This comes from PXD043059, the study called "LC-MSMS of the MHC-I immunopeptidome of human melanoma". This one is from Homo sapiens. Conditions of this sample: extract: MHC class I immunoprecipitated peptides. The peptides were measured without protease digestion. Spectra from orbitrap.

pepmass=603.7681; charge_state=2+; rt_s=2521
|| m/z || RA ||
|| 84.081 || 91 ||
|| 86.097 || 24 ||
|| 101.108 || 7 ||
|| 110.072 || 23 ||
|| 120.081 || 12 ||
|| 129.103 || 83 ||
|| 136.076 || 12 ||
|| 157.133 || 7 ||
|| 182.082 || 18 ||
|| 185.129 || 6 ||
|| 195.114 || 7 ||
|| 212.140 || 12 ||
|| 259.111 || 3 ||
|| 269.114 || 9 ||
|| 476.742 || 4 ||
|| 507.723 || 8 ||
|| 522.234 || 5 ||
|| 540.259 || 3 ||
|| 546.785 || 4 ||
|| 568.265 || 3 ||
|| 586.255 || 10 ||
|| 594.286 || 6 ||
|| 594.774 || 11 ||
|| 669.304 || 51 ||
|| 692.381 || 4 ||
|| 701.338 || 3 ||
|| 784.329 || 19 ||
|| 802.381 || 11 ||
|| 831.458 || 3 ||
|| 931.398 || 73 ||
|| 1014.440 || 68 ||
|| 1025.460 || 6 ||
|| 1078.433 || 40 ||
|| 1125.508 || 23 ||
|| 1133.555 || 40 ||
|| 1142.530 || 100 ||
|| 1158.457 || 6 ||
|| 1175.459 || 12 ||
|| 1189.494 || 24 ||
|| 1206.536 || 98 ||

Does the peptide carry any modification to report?
Affirmative: oxidation on M2.

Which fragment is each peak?
K-NH3 immonium at 84.081, a1 at 101.108, F immonium at 120.081, Y immonium at 136.076, y1 at 182.082, b2-CH4SO at 212.140, b2-NH3 at 259.111, y4 at 540.259, y5 at 669.304, y6 at 784.329, y7 at 931.398, y8-CH4SO at 1014.440, b8 at 1025.460, y8 at 1078.433, precursor at 1206.536

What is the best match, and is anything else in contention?
KM[Oxidation]FDERMAY - confident, 99%

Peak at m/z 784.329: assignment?
The ion y6 accounts for m/z 784.329: the last 6 residues (DERMAY), charge 1+.

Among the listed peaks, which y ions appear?
y1, y4, y5, y6, y7 and y8.

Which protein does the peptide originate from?
Collagen alpha-1(XVI) chain (COL16A1, Q07092), residues 1449 to 1457.

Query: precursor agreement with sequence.
Error +0.6 ppm vs. calculated m/z 603.7677.